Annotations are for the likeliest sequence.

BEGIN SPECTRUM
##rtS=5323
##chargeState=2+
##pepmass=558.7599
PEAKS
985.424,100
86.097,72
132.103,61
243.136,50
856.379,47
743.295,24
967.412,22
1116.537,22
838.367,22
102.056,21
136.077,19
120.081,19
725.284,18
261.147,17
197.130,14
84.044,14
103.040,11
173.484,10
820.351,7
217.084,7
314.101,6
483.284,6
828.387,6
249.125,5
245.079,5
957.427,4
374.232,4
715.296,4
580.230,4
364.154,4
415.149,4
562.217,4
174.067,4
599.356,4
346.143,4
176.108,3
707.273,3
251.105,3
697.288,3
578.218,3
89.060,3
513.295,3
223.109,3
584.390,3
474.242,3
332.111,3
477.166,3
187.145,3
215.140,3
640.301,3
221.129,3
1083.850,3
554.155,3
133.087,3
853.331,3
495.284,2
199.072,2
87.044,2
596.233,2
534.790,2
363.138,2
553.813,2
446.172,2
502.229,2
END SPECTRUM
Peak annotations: 84.044 E-H2O immonium, 86.097 L/I immonium, 102.056 E immonium, 120.081 F immonium, 132.103 y1+, 136.077 Y immonium, 199.072 internal-TD-H2O, 217.084 internal-TD, 221.129 a2+, 223.109 internal-SY-CO, 243.136 y2-H2O+, 245.079 internal-DE, 249.125 b2+, 251.105 internal-SY, 261.147 y2+, 314.101 internal-DES-H2O, 332.111 internal-DES, 346.143 b3-H2O+, 364.154 b3+, 374.232 y3+, 562.217 b5-H2O+, 580.230 b5+, 715.296 a6+, 725.284 b6-H2O+, 743.295 b6+, 828.387 a7+, 838.367 b7-H2O+, 856.379 b7+, 957.427 a8+, 967.412 b8-H2O+, 985.424 b8+
Best match: FTDESYLEL (very high)
Modifications: none
Elemental formula: C51H73N9O19
Error: +2.7 ppm
Explained intensity: 80%
Bonds covered: 6 of 8
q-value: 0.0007
Organism: Homo sapiens
Order not shown by the fragments: F1-T2, E4-S5

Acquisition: The material is from Homo sapiens. Conditions of this sample: run type: fraction series; strain: SK-N-MC expressing HLA-A*02:01; material: cells; health: Ewing sarcoma; treatment: untreated; extract: HLA class I peptides (bb7.2 immunoprecipitation); fraction: 6. The workflow contained no protease digestion step. Data were collected on Orbitrap Fusion.